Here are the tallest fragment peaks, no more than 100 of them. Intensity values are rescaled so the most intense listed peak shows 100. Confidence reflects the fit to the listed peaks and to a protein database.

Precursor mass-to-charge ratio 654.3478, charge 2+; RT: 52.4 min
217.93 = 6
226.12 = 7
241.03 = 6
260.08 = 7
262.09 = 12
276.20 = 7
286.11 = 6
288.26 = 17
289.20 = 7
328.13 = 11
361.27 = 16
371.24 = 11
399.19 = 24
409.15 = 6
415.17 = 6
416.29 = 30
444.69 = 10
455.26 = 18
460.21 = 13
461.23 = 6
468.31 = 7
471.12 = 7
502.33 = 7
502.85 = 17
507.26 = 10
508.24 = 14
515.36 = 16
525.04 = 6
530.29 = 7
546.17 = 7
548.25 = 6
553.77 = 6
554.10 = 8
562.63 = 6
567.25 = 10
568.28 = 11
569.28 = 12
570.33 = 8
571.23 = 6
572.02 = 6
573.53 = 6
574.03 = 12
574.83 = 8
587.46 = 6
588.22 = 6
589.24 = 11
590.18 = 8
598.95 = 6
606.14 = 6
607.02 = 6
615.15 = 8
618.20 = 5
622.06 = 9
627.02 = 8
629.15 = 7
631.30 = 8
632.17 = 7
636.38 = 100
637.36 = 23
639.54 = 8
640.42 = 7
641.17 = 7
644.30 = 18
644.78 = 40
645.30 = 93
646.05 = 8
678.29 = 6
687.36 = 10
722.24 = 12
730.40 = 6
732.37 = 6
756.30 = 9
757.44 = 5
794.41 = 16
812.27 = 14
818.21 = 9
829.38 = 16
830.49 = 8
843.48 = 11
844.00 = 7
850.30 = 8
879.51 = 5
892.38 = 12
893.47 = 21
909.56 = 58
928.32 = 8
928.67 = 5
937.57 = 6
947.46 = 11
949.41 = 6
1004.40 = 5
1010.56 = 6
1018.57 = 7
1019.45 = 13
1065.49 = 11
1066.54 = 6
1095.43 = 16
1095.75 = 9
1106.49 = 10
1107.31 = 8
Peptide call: LVDAPPEAVGPSR (prob. 0.99)
Theoretical neutral mass: 1306.6881 Da | Precursor error: -5.4 ppm | Matched intensity: 31% | Protein's organism: Prymnesium parvum | Measured neutral mass: 1306.681 Da | Residues the ladder does not order: L1-V2, P6-E7, S12-R13
Labelled peaks: 262.09 is y2; 416.29 is y4; 515.36 is y5; 812.27 is y8; 909.56 is y9; 455.26 is y9^2; 1095.43 is y11; 328.13 is b3; 399.19 is b4; 722.24 is b7; 892.38 is b9; 949.41 is b10; 568.28 is y6-H2O; 569.28 is y6-NH3; 794.41 is y8-H2O; 371.24 is a4; 468.31 is a5; 645.30 is p-H2O^2

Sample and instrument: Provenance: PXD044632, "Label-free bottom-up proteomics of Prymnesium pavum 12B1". The sample was taken from Prymnesium parvum. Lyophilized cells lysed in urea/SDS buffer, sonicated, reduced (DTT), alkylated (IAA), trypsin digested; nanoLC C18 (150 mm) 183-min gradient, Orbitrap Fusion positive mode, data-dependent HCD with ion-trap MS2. The sample: strain: 12B1; material: lyophilized cell pellet; extract: tryptic peptides (urea/SDS lysate). Protein cleavage by trypsin. Fragment spectra were generated by CID and measured on Orbitrap Fusion. Expect fragment mass errors of up to 0.5 m/z.